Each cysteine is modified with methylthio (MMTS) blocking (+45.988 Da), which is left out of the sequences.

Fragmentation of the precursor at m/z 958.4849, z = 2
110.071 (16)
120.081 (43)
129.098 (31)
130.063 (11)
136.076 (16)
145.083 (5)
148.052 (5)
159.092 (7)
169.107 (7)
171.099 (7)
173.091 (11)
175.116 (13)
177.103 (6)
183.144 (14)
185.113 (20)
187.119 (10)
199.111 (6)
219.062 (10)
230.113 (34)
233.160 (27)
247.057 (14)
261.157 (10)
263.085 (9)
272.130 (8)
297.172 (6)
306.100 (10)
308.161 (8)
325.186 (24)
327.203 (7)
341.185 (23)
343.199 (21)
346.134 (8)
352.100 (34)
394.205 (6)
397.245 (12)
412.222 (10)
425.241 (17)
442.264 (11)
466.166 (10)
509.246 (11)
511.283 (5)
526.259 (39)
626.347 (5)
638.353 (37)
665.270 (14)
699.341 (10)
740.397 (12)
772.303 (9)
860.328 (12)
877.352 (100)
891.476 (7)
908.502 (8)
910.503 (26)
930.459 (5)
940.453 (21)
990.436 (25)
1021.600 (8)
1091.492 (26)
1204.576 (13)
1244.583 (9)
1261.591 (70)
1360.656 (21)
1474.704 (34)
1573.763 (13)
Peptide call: QTLVNVGLTLPDKANPCS [99%]
Theoretical neutral mass: 1914.9543 Da | Mass error: +0.5 ppm | Share of listed intensity explained: 54% | Backbone bonds with an ion: 11 of 17 | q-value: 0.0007 | From protein: Ig mu chain C region (EOD39_18403, A0A444V141) | Position in protein: 227-244 | Residues whose order the peaks leave open: Q1-T2, P11-D12, K13-N15, P16-S18
What each peak is: 219.062 = PC-CO internal; 230.113 = b2+; 247.057 = PC internal; 325.186 = b3-H2O+; 327.203 = LVN internal; 343.199 = b3+; 352.100 = y3+; 425.241 = b4-NH3+; 442.264 = b4+; 526.259 = PDKAN internal; 638.353 = b6-NH3+; 665.270 = y6+; 860.328 = y8-NH3+; 877.352 = y8+; 990.436 = y9+; 1021.600 = b10-H2O+; 1091.492 = y10+; 1204.576 = y11+; 1261.591 = y12+; 1360.656 = y13+; 1474.704 = y14+; 1573.763 = y15+

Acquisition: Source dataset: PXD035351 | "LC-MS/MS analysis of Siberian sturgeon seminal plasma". The biological material was derived from Acipenser baerii. Protease used: trypsin. Analysis was carried out on Orbitrap Exploris 480.